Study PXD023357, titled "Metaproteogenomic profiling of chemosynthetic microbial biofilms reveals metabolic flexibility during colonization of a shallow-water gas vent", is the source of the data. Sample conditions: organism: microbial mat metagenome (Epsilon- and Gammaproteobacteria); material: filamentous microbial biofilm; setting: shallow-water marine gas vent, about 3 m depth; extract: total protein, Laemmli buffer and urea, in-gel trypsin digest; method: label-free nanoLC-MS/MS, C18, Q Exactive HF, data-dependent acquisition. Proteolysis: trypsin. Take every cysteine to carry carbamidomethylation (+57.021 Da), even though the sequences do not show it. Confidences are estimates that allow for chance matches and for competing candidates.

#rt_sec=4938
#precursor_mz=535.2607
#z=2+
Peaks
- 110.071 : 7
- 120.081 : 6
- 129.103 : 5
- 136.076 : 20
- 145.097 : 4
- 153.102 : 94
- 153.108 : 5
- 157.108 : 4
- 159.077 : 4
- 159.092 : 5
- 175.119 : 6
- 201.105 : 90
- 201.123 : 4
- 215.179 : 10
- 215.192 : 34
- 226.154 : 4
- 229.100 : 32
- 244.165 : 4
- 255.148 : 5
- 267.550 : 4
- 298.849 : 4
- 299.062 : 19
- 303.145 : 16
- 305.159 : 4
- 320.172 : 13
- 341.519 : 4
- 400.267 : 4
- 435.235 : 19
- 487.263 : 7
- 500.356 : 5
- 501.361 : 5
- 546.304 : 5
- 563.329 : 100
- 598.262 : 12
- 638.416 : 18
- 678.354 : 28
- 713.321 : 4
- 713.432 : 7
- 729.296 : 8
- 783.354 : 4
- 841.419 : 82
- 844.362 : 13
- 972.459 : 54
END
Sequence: PMYDYRPK, probability 0.99
PTMs: none
Calculated mass: 1068.5063 Da
Error: +0.6 ppm
Share of listed intensity explained: 58%
Bonds covered: 6 of 7
Measured neutral mass: 1068.507 Da
Order taken from the database: P7-K8
Peak identities: y1-H2O = 129.103 | immonium Y = 136.076 | a2 = 201.105 | y2-H2O = 226.154 | b2 = 229.100 | y2 = 244.165 | internal-YR = 320.172 | y3 = 400.267 | y4-NH3 = 546.304 | y4 = 563.329 | internal-YDYR = 598.262 | y5 = 678.354 | y6 = 841.419 | y7 = 972.459